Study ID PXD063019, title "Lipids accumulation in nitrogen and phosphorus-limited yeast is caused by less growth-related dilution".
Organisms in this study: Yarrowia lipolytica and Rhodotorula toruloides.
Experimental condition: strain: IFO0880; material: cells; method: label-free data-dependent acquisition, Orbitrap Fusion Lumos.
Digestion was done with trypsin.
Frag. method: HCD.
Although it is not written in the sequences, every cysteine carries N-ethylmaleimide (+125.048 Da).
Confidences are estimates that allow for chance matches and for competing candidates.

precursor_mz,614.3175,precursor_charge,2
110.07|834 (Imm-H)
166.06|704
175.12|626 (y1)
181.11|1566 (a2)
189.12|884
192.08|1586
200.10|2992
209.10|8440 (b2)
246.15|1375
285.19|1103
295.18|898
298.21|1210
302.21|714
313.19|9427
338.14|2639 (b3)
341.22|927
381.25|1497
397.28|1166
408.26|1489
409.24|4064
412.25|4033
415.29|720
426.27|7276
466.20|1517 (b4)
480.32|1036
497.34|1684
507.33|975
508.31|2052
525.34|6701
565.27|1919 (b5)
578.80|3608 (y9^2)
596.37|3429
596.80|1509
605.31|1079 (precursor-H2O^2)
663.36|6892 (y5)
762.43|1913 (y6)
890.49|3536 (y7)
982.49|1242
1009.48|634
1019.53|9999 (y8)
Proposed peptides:
* AHEQVPLMFR (prob. 99%)
Elemental formula: C55H86N16O14S | Share of listed intensity explained: 42% | Cleavages seen: 6 of 9 | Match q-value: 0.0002 | Precursor neutral mass: 1226.620 Da | Order taken from the database: P6-F9